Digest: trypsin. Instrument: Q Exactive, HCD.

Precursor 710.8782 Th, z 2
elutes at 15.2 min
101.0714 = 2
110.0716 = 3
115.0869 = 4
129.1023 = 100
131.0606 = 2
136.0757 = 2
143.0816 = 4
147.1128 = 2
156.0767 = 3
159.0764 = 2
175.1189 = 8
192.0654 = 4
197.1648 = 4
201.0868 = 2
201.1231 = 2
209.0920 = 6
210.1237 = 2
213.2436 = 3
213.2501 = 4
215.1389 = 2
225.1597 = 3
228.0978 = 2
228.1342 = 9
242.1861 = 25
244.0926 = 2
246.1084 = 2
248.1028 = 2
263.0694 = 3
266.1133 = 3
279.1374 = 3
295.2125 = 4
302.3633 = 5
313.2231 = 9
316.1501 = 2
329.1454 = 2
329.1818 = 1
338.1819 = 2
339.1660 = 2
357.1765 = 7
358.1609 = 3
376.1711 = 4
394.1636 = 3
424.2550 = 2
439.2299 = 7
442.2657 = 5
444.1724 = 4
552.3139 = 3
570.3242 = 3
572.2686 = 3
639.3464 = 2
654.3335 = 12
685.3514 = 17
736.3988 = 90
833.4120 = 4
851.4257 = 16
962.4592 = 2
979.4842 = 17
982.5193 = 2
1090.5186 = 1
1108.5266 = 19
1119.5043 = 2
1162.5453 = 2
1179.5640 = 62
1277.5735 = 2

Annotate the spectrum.
y1 at 175.12, y2 at 338.18, y3 at 439.23, y4 at 552.31, y5 at 639.35, y6 at 736.40, y7 at 851.43, y8 at 979.48, y9 at 1108.53, y10 at 1179.56, y11++ at 654.33, b2 at 242.19, b3 at 313.22, b4 at 442.27, b5 at 570.32, b6 at 685.35, b9 at 982.52, y7-H2O at 833.41, y8-NH3 at 962.46, y9-H2O at 1090.52, y10-NH3 at 1162.55, b2-NH3 at 225.16, b3-H2O at 295.21, b4-H2O at 424.26, AE internal at 201.09, SI internal at 201.12, IT internal at 215.14, QD internal at 244.09, AEQ internal at 329.15, KAE internal at 329.18, AEQD internal at 444.17, Imm-Q at 101.07, Imm-Y at 136.08

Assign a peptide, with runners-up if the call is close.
{"LKAEQDPSITYR": 0.99}

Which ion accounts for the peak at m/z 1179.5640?
Peak m/z 1179.5640 -> y10: the last 10 residues (AEQDPSITYR), charge 1+.

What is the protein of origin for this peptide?
Succinate dehydrogenase iron-sulfur subunit (JBJ86_08280, A0AAN5PJA6), residues 46 to 57; number of other genes with the same peptide: 1.

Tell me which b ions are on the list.
b2, b3, b4, b5, b6 and b9.

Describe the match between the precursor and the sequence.
The calculated m/z comes out at 710.8752, for an error of +4.3 ppm.